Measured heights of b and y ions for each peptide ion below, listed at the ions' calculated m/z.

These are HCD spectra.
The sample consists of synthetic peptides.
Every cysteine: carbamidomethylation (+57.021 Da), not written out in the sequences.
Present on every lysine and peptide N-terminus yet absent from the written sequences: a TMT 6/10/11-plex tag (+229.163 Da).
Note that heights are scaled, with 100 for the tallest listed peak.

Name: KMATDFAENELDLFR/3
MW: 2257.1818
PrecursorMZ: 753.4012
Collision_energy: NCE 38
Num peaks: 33
175.119 24 y1
294.218 8 b1²⁺
322.187 5 y2
359.738 8 b2²⁺
395.257 12 b3²⁺
435.271 44 y3
445.780 8 b4²⁺
503.294 100 b5²⁺
550.298 7 y4
576.828 23 b6²⁺
587.428 5 b1
612.347 22 b7²⁺
663.382 14 y5
676.868 22 b8²⁺
718.469 2 b2
733.889 14 b9²⁺
789.506 1 b3
792.425 5 y6
798.411 11 b10²⁺
854.953 2 b11²⁺
906.468 13 y7
912.466 14 b12²⁺
1005.580 6 b5
1035.510 8 y8
1042.542 3 b14²⁺
1106.548 8 y9
1152.649 2 b6
1253.616 11 y10
1352.728 1 b8
1368.643 3 y11
1469.691 1 y12
1540.728 2 y13
1671.768 2 y14

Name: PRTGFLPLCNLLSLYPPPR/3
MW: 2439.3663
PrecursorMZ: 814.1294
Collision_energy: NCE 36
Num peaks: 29
175.119 30 y1
233.642 7 y4²⁺
272.172 5 y2
369.224 18 y3
394.734 9 b5²⁺
451.276 19 b6²⁺
466.277 80 y4
499.803 36 b7²⁺
556.345 30 b8²⁺
629.341 34 y5
636.360 31 b9²⁺
693.382 100 b10²⁺
742.425 21 y6
749.924 46 b11²⁺
788.462 10 b5
806.466 21 b12²⁺
829.457 69 y7
849.982 21 b13²⁺
901.546 44 b6
906.524 5 b14²⁺
942.541 54 y8
1055.625 15 y9
1111.682 16 b8
1133.635 13 b18²⁺
1169.668 16 y10
1329.698 18 y11
1385.756 11 b10
1442.782 6 y12
1539.835 4 y13

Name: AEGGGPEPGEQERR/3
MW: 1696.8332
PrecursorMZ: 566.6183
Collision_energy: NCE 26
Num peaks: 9
166.114 39 y2²⁺
175.119 9 y1
294.664 9 y4²⁺
436.223 100 y7²⁺
601.314 17 b5
634.803 9 y12²⁺
762.368 13 b13²⁺
827.410 48 b7
1367.628 13 b12

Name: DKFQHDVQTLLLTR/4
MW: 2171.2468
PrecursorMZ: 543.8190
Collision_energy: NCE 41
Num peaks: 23
175.119 17 y1
276.167 7 y2
345.197 5 b1
351.731 11 b2²⁺
372.219 19 b5³⁺
389.251 17 y3
410.561 90 b6³⁺
425.265 25 b3²⁺
443.584 6 b7³⁺
486.270 3 b8³⁺
489.295 100 b4²⁺
502.335 26 y4
557.824 11 b5²⁺
615.338 47 b6²⁺
615.419 7 y5
664.872 7 b7²⁺
716.466 17 y6
728.901 3 b8²⁺
844.525 10 y7
849.523 1 b3
943.594 3 y8
977.582 2 b4
1058.620 1 y9